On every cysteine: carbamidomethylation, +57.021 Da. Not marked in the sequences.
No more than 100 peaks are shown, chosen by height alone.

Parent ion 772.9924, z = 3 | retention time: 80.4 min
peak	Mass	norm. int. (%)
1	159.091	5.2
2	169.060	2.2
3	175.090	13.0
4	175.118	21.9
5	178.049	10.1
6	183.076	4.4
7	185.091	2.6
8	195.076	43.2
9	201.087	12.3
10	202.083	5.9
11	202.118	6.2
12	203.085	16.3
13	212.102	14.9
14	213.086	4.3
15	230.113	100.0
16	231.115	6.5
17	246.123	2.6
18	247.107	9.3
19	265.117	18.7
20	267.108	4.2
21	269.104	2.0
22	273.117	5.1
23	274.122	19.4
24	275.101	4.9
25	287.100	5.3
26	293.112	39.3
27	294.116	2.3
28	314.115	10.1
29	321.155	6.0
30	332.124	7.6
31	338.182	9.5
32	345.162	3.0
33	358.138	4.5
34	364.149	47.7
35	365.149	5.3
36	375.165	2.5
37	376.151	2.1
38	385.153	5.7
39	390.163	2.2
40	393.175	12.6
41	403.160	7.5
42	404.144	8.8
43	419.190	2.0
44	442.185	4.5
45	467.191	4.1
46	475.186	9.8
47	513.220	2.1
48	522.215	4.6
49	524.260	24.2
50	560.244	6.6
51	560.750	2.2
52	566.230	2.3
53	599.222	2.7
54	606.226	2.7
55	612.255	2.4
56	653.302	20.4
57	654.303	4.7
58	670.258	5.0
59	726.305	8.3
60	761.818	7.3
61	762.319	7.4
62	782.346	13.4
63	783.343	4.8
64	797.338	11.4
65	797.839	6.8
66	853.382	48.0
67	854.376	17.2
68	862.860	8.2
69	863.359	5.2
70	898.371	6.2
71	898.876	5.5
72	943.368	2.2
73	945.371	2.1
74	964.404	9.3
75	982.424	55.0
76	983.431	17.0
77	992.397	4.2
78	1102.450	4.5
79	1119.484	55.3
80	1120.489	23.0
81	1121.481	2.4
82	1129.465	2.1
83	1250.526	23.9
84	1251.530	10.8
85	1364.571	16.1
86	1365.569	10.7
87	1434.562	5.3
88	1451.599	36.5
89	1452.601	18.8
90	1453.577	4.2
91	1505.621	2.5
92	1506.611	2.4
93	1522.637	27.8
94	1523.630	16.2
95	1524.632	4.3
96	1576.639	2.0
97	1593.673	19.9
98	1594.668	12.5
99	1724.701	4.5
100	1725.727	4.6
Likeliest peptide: TQYEAMAASNMHEAEEWYR [99%]
Elemental formula: C99H141N27O34S2
Calculated mass: 2315.9576 Da
Backbone bonds with an ion: 17 of 18
Protein match: Glial fibrillary acidic protein (GFAP, A0ABI7WV05)
Order not fixed by the main ion series: T1-Q2
Peak labels: 230.11 b2 | 1119.48 y8 | 982.42 y7 | 853.38 y6 | 364.15 internal-YEA | 293.11 internal-YE | 1451.60 y11 | 1522.64 y12 | 524.26 y3 | 1250.53 y9 | 1120.49 y8 13C | 175.12 y1 | 653.30 y4 | 1593.67 y13 | 274.12 internal-AMA | 1452.60 y11 13C | 265.12 internal-YE-CO | 983.43 y7 13C | 203.09 internal-AM | 1523.63 y12 13C | 1364.57 y10 | 212.10 b2-H2O | 782.35 y5 | 175.09 internal-AM-CO | 393.18 b3 | 1594.67 y13 13C | 201.09 internal-EA | 797.34 y13++ | 1251.53 y9 13C | 1365.57 y10 13C | 314.12 internal-EAM-H2O | 338.18 y2 | 964.40 y7-H2O | 726.31 y11++ | 862.86 y14++ | 332.12 internal-EAM | 403.16 internal-EAMA | 762.32 y12++ 13C | 761.82 y12++ | 797.84 y13++ 13C | 560.24 y8++ | 231.12 b2 13C | 898.37 y15++ | 202.12 a2 | 321.16 y2-NH3 | 202.08 internal-SN | 898.88 y15++ 13C | 1434.56 y11-NH3 | 365.15 internal-YEA 13C | 159.09 imm. W | 863.36 y14++ 13C | 273.12 internal-ASN | 275.10 internal-YE-H2O | 783.34 y5 13C | 654.30 y4 13C | 522.22 b4 | 1724.70 y14 | 1102.45 y8-NH3 | 183.08 internal-EA-H2O | 213.09 b2-NH3 | 1524.63 y12 13C2 | 267.11 internal-HE | 467.19 internal-HEAE | 1505.62 y12-NH3 | 375.17 b3-H2O | 294.12 internal-YE 13C | 560.75 y8++ 13C | 376.15 b3-NH3 | 269.10 internal-MH | 1576.64 y13-NH3

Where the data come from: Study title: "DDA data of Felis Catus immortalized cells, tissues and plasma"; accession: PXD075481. Sample species: Felis catus. Sample details: material: brain tissue; health: healthy. For digestion, trypsin was used. Fragmentation: HCD; instrument: Q Exactive HF.